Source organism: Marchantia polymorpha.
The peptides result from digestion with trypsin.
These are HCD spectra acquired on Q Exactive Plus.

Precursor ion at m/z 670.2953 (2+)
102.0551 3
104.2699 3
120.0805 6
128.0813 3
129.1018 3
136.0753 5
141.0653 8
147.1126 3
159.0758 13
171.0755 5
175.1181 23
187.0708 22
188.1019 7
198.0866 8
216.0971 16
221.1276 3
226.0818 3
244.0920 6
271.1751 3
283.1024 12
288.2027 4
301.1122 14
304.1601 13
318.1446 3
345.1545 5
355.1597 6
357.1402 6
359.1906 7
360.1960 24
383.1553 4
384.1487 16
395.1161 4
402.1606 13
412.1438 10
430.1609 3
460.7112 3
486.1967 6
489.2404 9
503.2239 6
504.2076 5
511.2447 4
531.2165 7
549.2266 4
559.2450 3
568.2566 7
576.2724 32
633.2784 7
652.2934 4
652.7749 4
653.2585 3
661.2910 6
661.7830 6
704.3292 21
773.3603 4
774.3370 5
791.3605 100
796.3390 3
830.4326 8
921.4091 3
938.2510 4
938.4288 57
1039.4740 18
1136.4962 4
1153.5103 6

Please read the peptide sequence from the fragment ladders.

The uncharged mass of the precursor at m/z 670.2953 (2+) is 1338.576 Da.

The y ladder begins at 19.018 (water plus a proton) and is read from the C-terminus:
y1 175.1181: +156.1003 = R
y3 360.1960: +185.0779 = perhaps A + N, or G + Q (order unknown)
y4 489.2404: +129.0444 = E
y5 576.2724: +87.0320 = S
y6 704.3292: +128.0568 = Q
y7 791.3605: +87.0313 = S
y8 938.4288: +147.0683 = F
y9 1039.4740: +101.0452 = T
y10 1153.5103: +114.0363 = N
Whole peptide (MH+) minus the last y ion: 186.07 = perhaps W, or A + D, or E + G (order unknown)

b ions in order from the N-terminus, measured from a proton (1.007):
b(n) 187.0708: +186.0635 = perhaps W, or A + D, or E + G (order unknown)
b(n) 301.1122: +114.0414 = N
b(n) 402.1606: +101.0484 = T
b(n) 549.2266: +147.0660 = F

From these steps alone: [gap 186.0635]NTFSQSE[gap 185.0779]R.

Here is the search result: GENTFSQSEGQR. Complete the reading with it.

186.0635: GE, 186.064 by calculation
185.0779: GQ, 185.080 by calculation
Whole peptide: calculated 1338.580 Da, measured 1338.576.

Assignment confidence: 99%
Ions assigned:
m/z 791.3605: y7
m/z 938.4288: y8
m/z 576.2724: y5
m/z 360.1960: y3
m/z 175.1181: y1
m/z 187.0708: b2
m/z 704.3292: y6
m/z 1039.4740: y9
m/z 216.0971: NT internal
m/z 384.1487: b4-H2O
m/z 301.1122: b3
m/z 402.1606: b4
m/z 159.0758: a2
m/z 283.1024: b3-H2O
m/z 489.2404: y4
m/z 198.0866: NT-H2O internal
m/z 568.2566: y10-H2O²⁺
m/z 531.2165: b5-H2O
m/z 188.1019: NT-CO internal
m/z 120.0805: immonium F
m/z 244.0920: EN internal
m/z 661.7830: precursor-NH3²⁺
m/z 1153.5103: y10
m/z 661.2910: precursor-H2O²⁺
m/z 774.3370: y7-NH3
m/z 549.2266: b5
m/z 1136.4962: y10-NH3
m/z 226.0818: EN-H2O internal
m/z 559.2450: y5-NH3
m/z 460.7112: y8-H2O²⁺
m/z 921.4091: y8-NH3
m/z 102.0551: immonium E